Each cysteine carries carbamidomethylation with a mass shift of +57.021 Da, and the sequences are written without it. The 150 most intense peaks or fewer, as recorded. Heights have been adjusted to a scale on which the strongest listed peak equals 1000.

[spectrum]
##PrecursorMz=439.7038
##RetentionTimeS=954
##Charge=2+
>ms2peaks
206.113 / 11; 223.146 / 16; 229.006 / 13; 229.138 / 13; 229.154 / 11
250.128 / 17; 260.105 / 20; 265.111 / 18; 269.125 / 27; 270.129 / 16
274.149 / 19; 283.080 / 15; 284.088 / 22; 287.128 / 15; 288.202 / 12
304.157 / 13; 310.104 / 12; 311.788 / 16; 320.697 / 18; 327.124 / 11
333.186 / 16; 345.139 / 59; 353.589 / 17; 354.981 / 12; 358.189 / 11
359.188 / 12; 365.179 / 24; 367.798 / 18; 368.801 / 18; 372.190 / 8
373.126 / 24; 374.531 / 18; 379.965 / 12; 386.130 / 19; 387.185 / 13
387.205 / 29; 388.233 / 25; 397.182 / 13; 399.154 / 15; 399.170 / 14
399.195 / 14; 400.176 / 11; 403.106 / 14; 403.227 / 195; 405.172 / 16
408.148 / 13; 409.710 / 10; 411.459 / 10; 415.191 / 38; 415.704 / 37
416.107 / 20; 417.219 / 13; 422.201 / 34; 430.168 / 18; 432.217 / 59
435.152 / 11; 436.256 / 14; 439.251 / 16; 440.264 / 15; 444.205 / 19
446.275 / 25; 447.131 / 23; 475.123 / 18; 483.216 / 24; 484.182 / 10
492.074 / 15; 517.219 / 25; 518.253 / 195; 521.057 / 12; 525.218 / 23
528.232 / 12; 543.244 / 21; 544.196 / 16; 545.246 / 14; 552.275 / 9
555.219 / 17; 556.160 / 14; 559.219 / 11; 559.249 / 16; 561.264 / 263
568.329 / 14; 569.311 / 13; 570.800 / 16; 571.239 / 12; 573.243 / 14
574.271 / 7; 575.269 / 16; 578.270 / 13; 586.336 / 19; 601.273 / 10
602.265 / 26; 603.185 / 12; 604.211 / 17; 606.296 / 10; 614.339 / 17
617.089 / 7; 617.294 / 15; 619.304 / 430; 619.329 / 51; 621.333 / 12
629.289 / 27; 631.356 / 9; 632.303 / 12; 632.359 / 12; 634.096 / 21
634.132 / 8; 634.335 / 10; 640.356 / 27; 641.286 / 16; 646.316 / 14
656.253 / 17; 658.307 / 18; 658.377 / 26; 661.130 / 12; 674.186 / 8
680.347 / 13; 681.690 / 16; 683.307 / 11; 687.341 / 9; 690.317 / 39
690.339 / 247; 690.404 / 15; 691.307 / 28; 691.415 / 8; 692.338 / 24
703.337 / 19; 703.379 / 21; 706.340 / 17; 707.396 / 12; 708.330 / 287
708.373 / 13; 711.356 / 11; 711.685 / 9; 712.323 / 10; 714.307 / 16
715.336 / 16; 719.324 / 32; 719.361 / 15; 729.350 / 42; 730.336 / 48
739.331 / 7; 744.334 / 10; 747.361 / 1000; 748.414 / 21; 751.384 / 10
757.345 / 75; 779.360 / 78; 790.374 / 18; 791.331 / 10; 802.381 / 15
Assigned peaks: y2 at 304.157, y3 at 403.227, y4 at 518.253, y5 at 619.304, y6 at 690.339, y7 at 747.361, b3 at 260.105, y2-17 at 287.128, y5-17 at 602.265, y7-18 at 729.350, y7-17 at 730.336, y7-18^2 at 365.179, internal-GATD at 345.139, internal-ATDV at 387.185
Proposed sequence: MGATDVER
Est. probability: 99%
Elemental formula: C34H59N11O14S; Intensity explained: 45%; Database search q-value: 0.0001; Protein match: Tryptophan synthase beta chain (trpB, P12290); Protein's organism: Caulobacter vibrioides; Peptide ends: one end was not made by the enzyme

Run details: Derived from Caulobacter vibrioides NA1000. Sample conditions: strain: NA1000; medium: PYE. Cleaved with trypsin. These spectra were measured on timsTOF Pro.